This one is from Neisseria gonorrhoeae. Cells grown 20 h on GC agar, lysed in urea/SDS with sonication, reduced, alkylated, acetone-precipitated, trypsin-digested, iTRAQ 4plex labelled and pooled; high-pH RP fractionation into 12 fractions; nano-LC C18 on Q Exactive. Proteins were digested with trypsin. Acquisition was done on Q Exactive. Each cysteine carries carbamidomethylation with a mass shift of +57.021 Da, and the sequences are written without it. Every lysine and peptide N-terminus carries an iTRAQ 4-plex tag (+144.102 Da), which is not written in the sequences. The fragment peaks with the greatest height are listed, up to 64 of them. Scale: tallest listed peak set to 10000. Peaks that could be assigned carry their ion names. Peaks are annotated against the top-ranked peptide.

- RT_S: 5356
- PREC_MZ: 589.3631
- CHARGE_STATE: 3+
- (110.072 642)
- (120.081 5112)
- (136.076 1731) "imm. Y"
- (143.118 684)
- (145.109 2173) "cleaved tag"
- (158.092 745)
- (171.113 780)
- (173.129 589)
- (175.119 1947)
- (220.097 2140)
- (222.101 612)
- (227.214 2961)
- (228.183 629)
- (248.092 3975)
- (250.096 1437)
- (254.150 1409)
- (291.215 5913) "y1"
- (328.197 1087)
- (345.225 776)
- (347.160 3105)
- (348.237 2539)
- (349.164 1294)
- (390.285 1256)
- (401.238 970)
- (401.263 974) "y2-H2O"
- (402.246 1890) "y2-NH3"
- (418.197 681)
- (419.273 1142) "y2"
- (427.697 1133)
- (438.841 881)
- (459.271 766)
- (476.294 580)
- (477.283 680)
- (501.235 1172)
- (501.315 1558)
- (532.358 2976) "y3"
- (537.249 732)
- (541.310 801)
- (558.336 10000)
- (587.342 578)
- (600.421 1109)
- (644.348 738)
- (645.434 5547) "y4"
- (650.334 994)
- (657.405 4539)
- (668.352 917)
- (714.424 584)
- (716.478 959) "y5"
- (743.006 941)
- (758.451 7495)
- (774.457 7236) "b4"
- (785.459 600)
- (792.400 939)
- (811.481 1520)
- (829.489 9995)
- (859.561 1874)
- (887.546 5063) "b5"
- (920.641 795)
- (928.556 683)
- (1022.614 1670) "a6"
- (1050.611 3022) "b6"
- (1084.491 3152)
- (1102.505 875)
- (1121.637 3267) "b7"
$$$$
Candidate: LKDELYAILQK
Posterior probability: 99%
Modifications: only the fixed ones; Monoisotopic mass: 1765.0715 Da; Precursor error: -2.3 ppm; Explained intensity: 32%